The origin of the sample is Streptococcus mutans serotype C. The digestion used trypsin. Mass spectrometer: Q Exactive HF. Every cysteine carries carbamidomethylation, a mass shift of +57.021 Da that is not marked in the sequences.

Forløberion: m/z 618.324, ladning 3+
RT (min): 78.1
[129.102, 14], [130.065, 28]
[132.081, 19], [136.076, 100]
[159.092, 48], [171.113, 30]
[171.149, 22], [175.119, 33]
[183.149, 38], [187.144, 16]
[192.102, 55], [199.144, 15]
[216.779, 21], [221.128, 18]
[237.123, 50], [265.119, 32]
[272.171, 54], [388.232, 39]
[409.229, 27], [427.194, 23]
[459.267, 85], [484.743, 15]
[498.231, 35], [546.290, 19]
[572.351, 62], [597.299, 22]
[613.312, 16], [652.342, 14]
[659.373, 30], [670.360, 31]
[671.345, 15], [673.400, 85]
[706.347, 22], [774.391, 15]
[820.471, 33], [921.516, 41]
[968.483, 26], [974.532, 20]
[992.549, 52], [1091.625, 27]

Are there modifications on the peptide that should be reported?
None to report.

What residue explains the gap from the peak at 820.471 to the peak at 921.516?
A residue mass of 101.048, that of threonine (T), matches the observed gap of 101.045.

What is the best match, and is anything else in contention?
YTPSNQAVATFTLAVNR - 0.99

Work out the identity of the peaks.
136.076 -> imm. Y, 171.113 -> int AV, 175.119 -> y1, 237.123 -> a2, 265.119 -> b2, 388.232 -> y3, 427.194 -> int PSNQ, 459.267 -> y4, 498.231 -> int PSNQA, 572.351 -> y5, 597.299 -> int PSNQAV, 673.400 -> y6, 820.471 -> y7, 921.516 -> y8, 974.532 -> y9-H2O, 992.549 -> y9, 1091.625 -> y10

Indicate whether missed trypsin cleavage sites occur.
No.

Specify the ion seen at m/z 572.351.
The m/z 572.351 peak is y5, meaning the last 5 residues (LAVNR), charge 1+.

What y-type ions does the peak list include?
y1, y3, y4, y5, y6, y7, y8, y9 and y10.

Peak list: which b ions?
b2.